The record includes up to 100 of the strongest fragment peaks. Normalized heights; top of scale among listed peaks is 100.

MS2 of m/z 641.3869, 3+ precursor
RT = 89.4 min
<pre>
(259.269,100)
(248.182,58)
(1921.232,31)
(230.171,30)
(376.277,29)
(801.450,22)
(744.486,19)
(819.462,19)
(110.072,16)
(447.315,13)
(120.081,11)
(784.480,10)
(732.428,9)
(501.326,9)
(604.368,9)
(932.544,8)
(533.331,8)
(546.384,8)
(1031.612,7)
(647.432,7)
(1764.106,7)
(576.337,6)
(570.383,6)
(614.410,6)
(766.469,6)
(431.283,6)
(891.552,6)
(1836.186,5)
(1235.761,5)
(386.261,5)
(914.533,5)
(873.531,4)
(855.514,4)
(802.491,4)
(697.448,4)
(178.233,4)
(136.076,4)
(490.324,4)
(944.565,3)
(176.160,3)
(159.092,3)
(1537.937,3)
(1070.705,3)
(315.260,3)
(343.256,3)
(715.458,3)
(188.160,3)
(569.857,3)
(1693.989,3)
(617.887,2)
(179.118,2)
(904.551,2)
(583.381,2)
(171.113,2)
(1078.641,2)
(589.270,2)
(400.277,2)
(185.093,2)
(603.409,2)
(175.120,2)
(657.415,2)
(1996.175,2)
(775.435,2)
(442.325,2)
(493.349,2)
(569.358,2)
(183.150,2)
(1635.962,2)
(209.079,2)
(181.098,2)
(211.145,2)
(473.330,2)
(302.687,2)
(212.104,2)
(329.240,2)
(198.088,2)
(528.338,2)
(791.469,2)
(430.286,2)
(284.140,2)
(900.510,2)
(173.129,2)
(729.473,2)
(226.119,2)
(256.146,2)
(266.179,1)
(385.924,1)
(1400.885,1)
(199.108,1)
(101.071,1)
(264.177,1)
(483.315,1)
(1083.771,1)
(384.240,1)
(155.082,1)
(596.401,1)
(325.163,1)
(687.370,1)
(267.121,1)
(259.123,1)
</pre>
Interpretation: [TMT6plex]-GVFAQSIVFPTVAK[TMT6plex], probability 0.99
Mods: a TMT 6/10/11-plex tag on the N-terminus and a TMT 6/10/11-plex tag on K14 | Chemical formula: C86[13C]8H150N18[15N]2O22 | Theoretical neutral mass: 1921.1443 Da | Matched intensity: 35% | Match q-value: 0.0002 | Organism: Bacillus subtilis
Peak annotations:
376.277	y1
447.315	y2
546.384	y3
647.432	y4
744.486	y5
891.552	y6
1635.962	y13
386.261	b2
533.331	b3
604.368	b4
732.428	b5
819.462	b6
932.544	b7
1031.612	b8
430.286	y2-NH3
801.450	b6-H2O
914.533	b7-H2O
791.469	a6
904.551	a7
101.071	Q immonium
120.081	F immonium
230.171	intact tag

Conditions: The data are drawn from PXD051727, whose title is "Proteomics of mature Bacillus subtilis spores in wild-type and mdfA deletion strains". The material is from Bacillus subtilis PY79. The sample: strain: PY79; material: mature spores; extract: high pH reversed-phase peptide fraction; fraction: 8. The peptides come from proteins digested with trypsin. Recorded on Orbitrap Fusion.